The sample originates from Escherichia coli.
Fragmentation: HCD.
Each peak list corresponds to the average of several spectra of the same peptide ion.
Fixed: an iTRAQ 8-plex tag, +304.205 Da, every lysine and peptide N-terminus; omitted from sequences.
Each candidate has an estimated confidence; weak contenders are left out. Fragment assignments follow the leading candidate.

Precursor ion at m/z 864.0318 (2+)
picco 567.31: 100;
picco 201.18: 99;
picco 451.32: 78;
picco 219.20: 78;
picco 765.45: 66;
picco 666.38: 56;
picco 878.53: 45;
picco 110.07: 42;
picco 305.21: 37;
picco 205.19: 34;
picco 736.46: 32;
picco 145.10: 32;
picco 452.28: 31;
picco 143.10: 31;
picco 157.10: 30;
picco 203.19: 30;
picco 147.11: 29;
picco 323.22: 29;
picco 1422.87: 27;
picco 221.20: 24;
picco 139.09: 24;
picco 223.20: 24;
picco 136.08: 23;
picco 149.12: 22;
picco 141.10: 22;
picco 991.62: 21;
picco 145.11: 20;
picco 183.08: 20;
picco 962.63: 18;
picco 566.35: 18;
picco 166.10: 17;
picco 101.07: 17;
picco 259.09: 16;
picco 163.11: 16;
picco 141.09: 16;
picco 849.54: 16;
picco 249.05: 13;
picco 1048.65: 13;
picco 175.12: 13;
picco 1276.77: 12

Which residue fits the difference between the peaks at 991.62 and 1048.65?
The gap comes to 57.03. The residue that fits is glycine (G), residue mass 57.02.

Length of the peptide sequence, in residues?
Residues: 10.

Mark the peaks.
451.32	y1 +K
566.35	y2 +D
736.46	y4 +GI
849.54	y5 +L
962.63	y6 +L
567.31	b2 +FD
666.38	b3 +V
765.45	b4 +V
878.53	b5 +L
991.62	b6 +L
1048.65	b7 +G
1276.77	b9 +ID
305.21	cleaved tag

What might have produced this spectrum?
FDVVLLGIDK
ID confidence: 0.99